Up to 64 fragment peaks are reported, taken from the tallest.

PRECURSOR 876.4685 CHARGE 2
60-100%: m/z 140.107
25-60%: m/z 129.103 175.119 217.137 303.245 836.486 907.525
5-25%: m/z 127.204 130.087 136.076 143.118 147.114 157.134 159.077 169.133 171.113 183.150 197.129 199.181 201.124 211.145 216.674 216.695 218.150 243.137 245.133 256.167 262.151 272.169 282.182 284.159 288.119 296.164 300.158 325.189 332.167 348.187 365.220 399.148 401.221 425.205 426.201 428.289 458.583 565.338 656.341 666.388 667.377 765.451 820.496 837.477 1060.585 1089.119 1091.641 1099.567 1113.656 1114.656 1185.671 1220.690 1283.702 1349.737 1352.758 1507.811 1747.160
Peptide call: MLSAEEK(prop)AAVTSLFAK
Confidence: 0.90
Other possibilities: none close
Formula: C78H130N18O25S | Mass error: +2.8 ppm | Cleavages seen: 13 of 15 | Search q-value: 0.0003 | Source protein: Hemoglobin fetal subunit beta (P02081) | Protein's organism: Bos taurus | Order not shown by the fragments: M1-L2, S12-L13
Interpreted peaks:
y1 147.114
y2 218.150
y3 365.220
y5 565.338
y6 666.388
y7 765.451
y8 836.486
y9 907.525
y10 1091.641
y11 1220.690
y12 1349.737
y14 1507.811
b2 245.133
b3 332.167
y1-18 129.103
y1-17 130.087
y2-17 201.124
y3-17 348.187
a2 217.137
internal SAE 288.119

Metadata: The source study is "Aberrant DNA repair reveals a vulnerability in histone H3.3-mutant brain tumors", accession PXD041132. The sample was sourced from Homo sapiens. Conditions of this sample: strain: U2OS; material: cells (histone gel bands from total extract). Digest: trypsin. The mass spectrometer used was Q Exactive HF, with HCD as the fragmentation method.